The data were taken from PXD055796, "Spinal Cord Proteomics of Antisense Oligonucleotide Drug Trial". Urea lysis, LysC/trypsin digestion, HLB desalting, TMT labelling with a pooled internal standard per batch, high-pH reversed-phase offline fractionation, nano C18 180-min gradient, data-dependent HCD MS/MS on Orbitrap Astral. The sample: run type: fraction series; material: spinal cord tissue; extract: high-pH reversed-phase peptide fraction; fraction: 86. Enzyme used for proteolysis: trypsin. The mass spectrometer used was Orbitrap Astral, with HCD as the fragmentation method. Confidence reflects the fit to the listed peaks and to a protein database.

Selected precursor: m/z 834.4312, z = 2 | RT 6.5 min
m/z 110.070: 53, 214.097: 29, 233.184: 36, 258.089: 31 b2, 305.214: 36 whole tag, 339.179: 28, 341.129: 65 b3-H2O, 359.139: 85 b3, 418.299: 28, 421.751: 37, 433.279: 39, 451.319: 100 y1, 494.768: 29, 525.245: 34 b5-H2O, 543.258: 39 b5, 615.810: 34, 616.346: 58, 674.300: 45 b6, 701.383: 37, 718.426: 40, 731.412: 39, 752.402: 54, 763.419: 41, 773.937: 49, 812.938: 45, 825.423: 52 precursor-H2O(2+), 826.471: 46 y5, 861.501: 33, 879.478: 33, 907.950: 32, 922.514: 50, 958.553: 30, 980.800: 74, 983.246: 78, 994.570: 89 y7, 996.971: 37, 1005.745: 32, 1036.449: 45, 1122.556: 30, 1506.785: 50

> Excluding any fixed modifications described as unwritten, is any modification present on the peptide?
Yes. Present: carbamidomethylation on C1 and a TMTpro tag on K13.

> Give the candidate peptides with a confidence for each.
C[+57.0215]PTLAMPANGGFK[+304.2071]
Estimated confidence: 99%
Close rivals: none close

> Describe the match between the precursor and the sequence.
Calculated m/z 834.4321 implies an error of -1.0 ppm.

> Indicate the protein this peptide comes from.
Sushi repeat-containing protein SRPX (SRPX, P78539), residues 120 to 132.

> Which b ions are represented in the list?
b2, b3, b5 and b6.